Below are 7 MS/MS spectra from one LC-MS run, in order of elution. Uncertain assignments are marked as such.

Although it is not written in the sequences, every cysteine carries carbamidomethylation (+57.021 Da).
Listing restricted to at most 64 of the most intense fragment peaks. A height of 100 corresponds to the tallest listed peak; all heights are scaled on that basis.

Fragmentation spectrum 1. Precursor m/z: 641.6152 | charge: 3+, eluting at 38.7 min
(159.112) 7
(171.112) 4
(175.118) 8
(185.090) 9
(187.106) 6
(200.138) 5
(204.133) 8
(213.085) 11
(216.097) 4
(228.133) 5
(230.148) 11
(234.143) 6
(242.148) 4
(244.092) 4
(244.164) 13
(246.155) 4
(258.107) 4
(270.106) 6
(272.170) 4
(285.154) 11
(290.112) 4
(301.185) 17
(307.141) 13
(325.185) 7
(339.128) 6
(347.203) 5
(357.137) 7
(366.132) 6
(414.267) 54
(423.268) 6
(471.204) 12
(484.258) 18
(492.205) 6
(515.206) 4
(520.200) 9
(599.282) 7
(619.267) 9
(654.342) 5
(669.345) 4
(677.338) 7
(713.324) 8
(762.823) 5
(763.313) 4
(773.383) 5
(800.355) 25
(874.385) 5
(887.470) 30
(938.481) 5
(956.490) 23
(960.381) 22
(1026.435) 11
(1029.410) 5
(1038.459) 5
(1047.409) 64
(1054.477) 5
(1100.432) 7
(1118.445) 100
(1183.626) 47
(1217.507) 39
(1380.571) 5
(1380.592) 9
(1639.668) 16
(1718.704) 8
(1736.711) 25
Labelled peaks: a2 (159.11); int. VA (171.11); y1 (175.12); int. SP (185.09); b2 (187.11); int. PD (213.09); y2 (246.16); int. PDG (270.11); y3 (347.20); int. SPDG (357.14); y4 (484.26); y9-H2O(2+) (515.21); int. PDGSY (520.20); y5 (599.28); int. PDGSYV (619.27); y6 (713.32); y14(2+) (762.82); y7 (800.36); y8 (960.38); y9-H2O (1029.41); y9 (1047.41); y10-H2O (1100.43); y10 (1118.45); y11 (1217.51); y12 (1380.59); y15 (1639.67); y16-H2O (1718.70); y16 (1736.71)
Match: VSPDGSYVASCSNDHTAR
Probability: 0.99
Mods: only the fixed ones
Source protein: Lissencephaly-1 homolog (g.39984, A0A1B6GFL5)

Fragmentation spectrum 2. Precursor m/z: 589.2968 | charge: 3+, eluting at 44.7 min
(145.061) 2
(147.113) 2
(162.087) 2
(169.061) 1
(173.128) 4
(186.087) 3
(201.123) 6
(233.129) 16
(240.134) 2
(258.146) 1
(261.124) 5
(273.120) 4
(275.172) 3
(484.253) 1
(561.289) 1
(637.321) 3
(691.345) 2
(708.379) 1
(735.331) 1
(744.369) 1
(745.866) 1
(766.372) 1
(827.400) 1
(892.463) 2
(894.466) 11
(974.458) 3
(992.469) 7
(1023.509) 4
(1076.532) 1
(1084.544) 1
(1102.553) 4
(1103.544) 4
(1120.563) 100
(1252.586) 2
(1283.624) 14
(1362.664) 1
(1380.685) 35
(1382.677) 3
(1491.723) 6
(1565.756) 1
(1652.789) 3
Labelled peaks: int. SG (145.06); y1 (147.11); a2 (173.13); int. GQ (186.09); b2 (201.12); int. PY-CO (233.13); b3-H2O (240.13); b3 (258.15); int. PY (261.12); int. SGQ (273.12); int. PETR (484.25); y5 (637.32); int. PYPETR (744.37); b13(2+) (745.87); y7 (894.47); y8 (1023.51); y9-H2O (1102.55); y9-NH3 (1103.54); y9 (1120.56); y10 (1283.62); y11-H2O (1362.66); y11 (1380.69); y12-NH3 (1491.72); y13 (1565.76); y14 (1652.79)
Match: ISGQPYPETRPYTEK
Probability: 0.99
Mods: none
Source protein: Uncharacterized protein (g.35927, A0A1B6EI96)

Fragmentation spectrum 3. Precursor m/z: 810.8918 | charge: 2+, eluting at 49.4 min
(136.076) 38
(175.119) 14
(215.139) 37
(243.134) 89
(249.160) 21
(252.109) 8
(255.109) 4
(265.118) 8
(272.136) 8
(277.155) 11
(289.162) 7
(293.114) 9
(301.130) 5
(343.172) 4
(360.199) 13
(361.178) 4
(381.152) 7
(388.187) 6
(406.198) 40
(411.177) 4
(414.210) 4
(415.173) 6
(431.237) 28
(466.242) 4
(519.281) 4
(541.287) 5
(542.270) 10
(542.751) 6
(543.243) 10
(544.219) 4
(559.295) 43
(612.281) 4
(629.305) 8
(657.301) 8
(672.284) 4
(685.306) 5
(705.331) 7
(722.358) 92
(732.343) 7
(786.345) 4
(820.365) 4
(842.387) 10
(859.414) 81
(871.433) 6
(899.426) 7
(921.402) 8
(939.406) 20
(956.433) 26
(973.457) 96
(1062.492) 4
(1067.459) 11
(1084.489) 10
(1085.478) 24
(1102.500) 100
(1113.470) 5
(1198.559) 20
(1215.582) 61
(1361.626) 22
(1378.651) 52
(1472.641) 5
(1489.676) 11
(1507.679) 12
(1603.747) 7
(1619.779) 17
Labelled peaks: imm. Y (136.08); y1 (175.12); a2 (215.14); b2 (243.13); int. YL-CO (249.16); int. NH (252.11); int. EY-CO (265.12); y2-NH3 (272.14); int. YL (277.16); y2 (289.16); int. EY (293.11); int. HY (301.13); y3-NH3 (343.17); y3 (360.20); int. ENH (381.15); b3-H2O (388.19); b3 (406.20); y4-NH3 (414.21); int. NHY (415.17); y4 (431.24); b4 (519.28); y5-NH3 (542.27); y9-H2O(2+) (542.75); y9-NH3(2+) (543.24); y5 (559.30); y6-NH3 (705.33); y6 (722.36); y7-NH3 (842.39); y7 (859.41); a7 (871.43); b7 (899.43); y8-NH3 (956.43); y8 (973.46); b8 (1062.49); y9-H2O (1084.49); y9-NH3 (1085.48); y9 (1102.50); y10-NH3 (1198.56); y10 (1215.58); y11-NH3 (1361.63); y11 (1378.65); y12-H2O (1489.68)
Match: LEYLENHYQAANR
Probability: 0.99
Mods: none
Source protein: Uncharacterized protein (g.25368, A0A1B6EQF5)

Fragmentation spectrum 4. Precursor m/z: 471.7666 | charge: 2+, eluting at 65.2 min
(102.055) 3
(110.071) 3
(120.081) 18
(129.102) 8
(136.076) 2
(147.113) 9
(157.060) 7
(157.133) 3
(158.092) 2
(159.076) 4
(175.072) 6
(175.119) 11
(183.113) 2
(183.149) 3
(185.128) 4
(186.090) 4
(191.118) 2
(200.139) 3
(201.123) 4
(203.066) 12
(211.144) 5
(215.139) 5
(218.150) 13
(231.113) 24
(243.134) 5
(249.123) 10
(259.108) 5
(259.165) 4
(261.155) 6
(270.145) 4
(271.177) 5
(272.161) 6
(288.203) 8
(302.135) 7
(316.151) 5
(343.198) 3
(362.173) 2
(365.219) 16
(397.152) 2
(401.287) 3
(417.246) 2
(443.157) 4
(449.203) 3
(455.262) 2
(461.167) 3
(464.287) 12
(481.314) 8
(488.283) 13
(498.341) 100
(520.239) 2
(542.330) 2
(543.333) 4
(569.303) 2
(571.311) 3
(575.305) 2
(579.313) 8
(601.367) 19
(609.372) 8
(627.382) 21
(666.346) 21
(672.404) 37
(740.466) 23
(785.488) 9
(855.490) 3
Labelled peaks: imm. E (102.06); y1-NH3 (158.09); a2 (175.07); y1 (175.12); b2 (203.07); y2-NH3 (271.18); y2 (288.20); b3 (316.15); y3 (401.29); y4-NH3 (481.31); y4 (498.34); y5-H2O (609.37); y5 (627.38); y6 (740.47); y7 (855.49)
Match: SDLEPLIR
Probability: 0.99
Mods: none
Source protein: T-complex protein 1 subunit epsilon (g.34502, A0A1B6GHV6)
Likely interfering peptide: SAIAIAELR, 2+, precursor 472.28. Ions: b2 (159.08); b3 (272.16); b4 (343.20); y3 (417.25); y4 (488.28); y5 (601.37); y6 (672.40); y7 (785.49)

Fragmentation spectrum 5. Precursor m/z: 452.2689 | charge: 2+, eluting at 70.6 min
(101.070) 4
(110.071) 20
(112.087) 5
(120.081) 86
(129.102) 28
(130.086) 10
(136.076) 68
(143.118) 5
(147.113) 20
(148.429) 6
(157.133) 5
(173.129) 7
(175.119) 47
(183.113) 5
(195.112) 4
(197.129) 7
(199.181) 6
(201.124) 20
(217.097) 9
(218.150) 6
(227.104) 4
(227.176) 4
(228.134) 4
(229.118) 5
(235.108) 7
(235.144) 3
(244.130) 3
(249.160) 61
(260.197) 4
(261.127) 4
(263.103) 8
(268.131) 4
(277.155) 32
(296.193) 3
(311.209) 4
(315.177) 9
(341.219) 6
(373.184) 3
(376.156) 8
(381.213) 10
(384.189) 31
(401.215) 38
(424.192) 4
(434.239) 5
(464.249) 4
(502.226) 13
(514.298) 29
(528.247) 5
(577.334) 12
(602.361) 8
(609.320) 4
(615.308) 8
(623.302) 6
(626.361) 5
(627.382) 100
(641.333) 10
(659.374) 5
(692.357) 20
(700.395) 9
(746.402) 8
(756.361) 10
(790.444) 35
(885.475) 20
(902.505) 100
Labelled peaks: imm. R-NH3 (112.09); imm. Y (136.08); y1 (175.12); int. LL-CO (199.18); int. PE (227.10); int. LL (227.18); a2 (249.16); b2 (277.16); y3-NH3 (384.19); y3 (401.22); y4 (514.30); y5 (627.38); y6 (790.44)
Match: LYLLPER
Probability: 0.99
Mods: none

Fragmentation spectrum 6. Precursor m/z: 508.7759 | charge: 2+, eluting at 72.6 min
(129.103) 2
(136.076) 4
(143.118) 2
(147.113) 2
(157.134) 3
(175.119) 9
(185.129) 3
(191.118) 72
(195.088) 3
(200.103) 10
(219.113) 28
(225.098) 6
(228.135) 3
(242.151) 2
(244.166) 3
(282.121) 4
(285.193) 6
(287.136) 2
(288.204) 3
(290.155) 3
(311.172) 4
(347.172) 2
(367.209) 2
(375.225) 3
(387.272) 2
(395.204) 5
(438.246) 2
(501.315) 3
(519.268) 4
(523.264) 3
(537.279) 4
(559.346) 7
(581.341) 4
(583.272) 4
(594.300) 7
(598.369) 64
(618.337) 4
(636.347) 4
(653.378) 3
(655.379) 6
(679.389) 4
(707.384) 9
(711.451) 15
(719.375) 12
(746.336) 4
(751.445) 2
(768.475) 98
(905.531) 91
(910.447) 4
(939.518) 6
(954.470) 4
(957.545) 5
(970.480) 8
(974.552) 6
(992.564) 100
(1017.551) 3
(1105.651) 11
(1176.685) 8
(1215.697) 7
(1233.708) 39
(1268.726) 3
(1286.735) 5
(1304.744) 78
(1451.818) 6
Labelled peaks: y1-H2O (129.10); y1 (147.11); y2 (244.17); y5 (618.34); y6-CH4SO (655.38); y6 (719.38)
Match: (ac)-AAITM(ox)LNPK
Probability: 0.65

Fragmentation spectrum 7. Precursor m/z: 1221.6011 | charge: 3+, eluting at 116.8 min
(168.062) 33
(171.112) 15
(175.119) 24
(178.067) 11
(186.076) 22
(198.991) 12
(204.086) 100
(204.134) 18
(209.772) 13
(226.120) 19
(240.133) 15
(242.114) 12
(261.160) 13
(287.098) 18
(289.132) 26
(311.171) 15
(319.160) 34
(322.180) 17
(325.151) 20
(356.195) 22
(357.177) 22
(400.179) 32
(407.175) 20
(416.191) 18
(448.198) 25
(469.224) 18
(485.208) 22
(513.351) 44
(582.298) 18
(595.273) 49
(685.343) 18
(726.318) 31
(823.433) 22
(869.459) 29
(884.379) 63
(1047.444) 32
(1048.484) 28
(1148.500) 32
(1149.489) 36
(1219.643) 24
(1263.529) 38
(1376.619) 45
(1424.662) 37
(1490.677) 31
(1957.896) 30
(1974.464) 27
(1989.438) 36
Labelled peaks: b2 (171.11); y2 (204.13); b3-H2O (240.13); y5-H2O(2+) (289.13); b4-H2O (311.17); y3 (319.16); int. FVC (407.18); y4 (448.20); y5 (595.27); b8-H2O (685.34); y6 (726.32); y8 (884.38); y9 (1047.44); y10 (1148.50); y11 (1263.53); y12 (1376.62); y17 (1957.90)
Match: GISATTTALLNQFVCKPNWALIDTYGTMFEDGK
Probability: 0.90
Mods: only the fixed ones
Source protein: Cytosol aminopeptidase (g.22067, A0A1B6F8M8)

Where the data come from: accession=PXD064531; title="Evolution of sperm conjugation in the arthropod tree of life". Sample conditions: organism: Cuerna striata; material: spermatostyles (pooled from several males); extract: SDS-PAGE gel slice, in-gel tryptic digest; fraction: gel slice 3. The digesting enzyme was trypsin. The spectra were recorded on Orbitrap Fusion Lumos.